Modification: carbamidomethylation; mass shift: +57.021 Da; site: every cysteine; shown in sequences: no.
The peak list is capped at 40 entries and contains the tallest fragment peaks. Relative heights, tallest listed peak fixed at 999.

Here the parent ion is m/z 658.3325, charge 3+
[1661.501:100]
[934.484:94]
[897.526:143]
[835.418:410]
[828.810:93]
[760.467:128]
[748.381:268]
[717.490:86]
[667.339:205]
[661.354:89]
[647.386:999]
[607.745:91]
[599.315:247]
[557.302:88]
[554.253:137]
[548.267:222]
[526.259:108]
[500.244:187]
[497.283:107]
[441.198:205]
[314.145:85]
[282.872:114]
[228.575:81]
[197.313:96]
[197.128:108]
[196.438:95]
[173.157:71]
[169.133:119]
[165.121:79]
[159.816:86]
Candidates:
1. VSGQQVPVEDVSSLSDQAK (90%)
Molecular formula: C82H137N23O33; Theoretical neutral mass: 1971.9749 Da; Precursor error: +0.4 ppm; Protein: EKC/KEOPS complex subunit TPRKB (tprkb, A0A671YSS6); Position in protein: 186-204; Taxon: Sparus aurata; Observed mass: 1971.976 Da
Identified fragments:
[1661.501:100] = ?
[934.484:94] = y9
[897.526:143] = ?
[835.418:410] = y8
[828.810:93] = ?
[760.467:128] = ?
[748.381:268] = y7
[717.490:86] = ?
[667.339:205] = ?
[661.354:89] = y6
[647.386:999] = ?
[607.745:91] = ?
[599.315:247] = b6
[557.302:88] = ?
[554.253:137] = ?
[548.267:222] = y5
[526.259:108] = ?
[500.244:187] = b5
[497.283:107] = ?
[441.198:205] = PVED internal
[314.145:85] = GQQ internal
[282.872:114] = ?
[228.575:81] = ?
[197.313:96] = ?
[197.128:108] = ?
[196.438:95] = ?
[173.157:71] = ?
[169.133:119] = ?
[165.121:79] = ?
[159.816:86] = ?

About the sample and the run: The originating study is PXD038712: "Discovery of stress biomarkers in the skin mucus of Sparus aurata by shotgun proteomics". The sample was sourced from Sparus aurata. Experimental condition: material: skin mucus; treatment: hypoxia. For digestion, trypsin was used. The peptides were measured on Q Exactive.